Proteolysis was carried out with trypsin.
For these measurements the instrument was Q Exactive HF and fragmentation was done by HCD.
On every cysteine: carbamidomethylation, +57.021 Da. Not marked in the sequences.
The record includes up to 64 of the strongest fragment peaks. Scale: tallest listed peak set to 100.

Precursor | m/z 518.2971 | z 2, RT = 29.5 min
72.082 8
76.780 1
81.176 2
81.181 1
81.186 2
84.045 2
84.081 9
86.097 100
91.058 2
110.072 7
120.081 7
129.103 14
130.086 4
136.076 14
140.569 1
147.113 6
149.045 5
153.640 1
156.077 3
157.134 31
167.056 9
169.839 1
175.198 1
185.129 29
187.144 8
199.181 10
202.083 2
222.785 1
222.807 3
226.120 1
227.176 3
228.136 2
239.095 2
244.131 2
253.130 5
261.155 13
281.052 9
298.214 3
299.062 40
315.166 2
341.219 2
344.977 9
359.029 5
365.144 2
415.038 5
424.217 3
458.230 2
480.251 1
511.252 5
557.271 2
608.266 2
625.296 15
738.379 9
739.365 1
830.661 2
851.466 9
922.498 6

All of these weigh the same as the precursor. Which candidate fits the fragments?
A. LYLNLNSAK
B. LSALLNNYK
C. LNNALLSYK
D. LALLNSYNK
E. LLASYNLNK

Option D.

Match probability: 0.99
Matched peaks: 84.081 imm K-17, 86.097 imm L/I, 129.103 y1-18, 130.086 y1-17, 136.076 imm Y, 147.113 y1, 157.134 a2, 185.129 b2, 199.181 int. LL-28, 202.083 int. NS, 227.176 int. LL, 228.136 int. LN, 244.131 y2-17, 261.155 y2, 298.214 b3, 315.166 int. LNS, 341.219 int. LLN, 365.144 int. NSY, 424.217 y3, 511.252 y4, 608.266 y5-17, 625.296 y5, 738.379 y6, 851.466 y7, 922.498 y8